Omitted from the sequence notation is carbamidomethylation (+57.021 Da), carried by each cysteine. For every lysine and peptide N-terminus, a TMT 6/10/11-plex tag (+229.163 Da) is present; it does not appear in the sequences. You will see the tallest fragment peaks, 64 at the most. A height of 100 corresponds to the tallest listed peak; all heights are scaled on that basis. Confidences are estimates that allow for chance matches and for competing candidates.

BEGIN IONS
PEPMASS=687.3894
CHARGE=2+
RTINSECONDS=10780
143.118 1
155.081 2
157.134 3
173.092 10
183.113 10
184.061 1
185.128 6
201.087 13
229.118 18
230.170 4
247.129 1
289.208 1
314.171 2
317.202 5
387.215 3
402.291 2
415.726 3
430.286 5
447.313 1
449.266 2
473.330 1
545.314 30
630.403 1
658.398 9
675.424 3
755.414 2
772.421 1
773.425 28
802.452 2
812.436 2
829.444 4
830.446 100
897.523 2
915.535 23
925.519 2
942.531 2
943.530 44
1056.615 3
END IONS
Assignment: SLDLDGIIAEV
Confidence: 99%
Chemical formula: C58[13C]4H105N12[15N]O21
Mass error: -0.7 ppm
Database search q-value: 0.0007
Neutral mass: 1372.764 Da
Peptide ends: one end was not made by the enzyme
Residues the ladder does not order: E10-V11
Matched peaks:
IA-CO internal	157.134
AE-CO internal	173.092
IA internal	185.128
AE internal	201.087
y2-H2O	229.118
intact tag	230.170
y2	247.129
a1	289.208
IAE internal	314.171
b1	317.202
a2	402.291
b2	430.286
b3	545.314
a4	630.403
b4	658.398
b5-H2O	755.414
b5	773.425
a6	802.452
b6-H2O	812.436
b6	830.446
a7	915.535
b7-H2O	925.519
b7	943.530
b8	1056.615

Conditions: The sample was prepared from Homo sapiens. Sample conditions: material: lung tissue; clinical group: never-smoker lung adenocarcinoma without EGFR or ALK alteration; extract: tryptic peptides, high-pH reversed-phase fraction, global proteome; fraction: 6. Cleavage enzyme: trypsin. Note that the data were acquired on Q Exactive with HCD fragmentation.